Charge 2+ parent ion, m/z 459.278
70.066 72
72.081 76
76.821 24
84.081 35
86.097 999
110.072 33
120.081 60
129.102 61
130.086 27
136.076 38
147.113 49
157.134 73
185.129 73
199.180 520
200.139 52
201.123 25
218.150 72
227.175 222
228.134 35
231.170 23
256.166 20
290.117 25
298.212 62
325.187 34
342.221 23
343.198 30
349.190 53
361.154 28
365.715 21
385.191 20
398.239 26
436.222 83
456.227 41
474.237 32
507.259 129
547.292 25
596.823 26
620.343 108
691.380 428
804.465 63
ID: LLALASMAK (99%)
Mods: none
Share of listed intensity explained: 84%
Bonds covered: 8 of 8
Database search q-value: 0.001
Taxon: Homo sapiens
Specificity: one end was not made by the enzyme
Identified fragments: Imm-K-NH3 84.081, Imm-L/I 86.097, y1-H2O 129.102, y1-NH3 130.086, y1 147.113, int. LA-CO 157.134, int. LA 185.129, a2 199.180, y2-H2O 200.139, y2-NH3 201.123, y2 218.150, b2 227.175, int. ALA 256.166, int. ASM 290.117, b3 298.212, int. ALAS 343.198, y3 349.190, int. ASMA 361.154, y4 436.222, y5 507.259, y6 620.343, y7 691.380, y8 804.465

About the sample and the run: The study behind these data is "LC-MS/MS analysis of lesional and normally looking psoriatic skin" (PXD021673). Source organism: Homo sapiens. Recorded for this sample: material: healthy skin; clinical group: healthy volunteer. Protease used: trypsin. Recorded with HCD fragmentation (instrument: Q Exactive).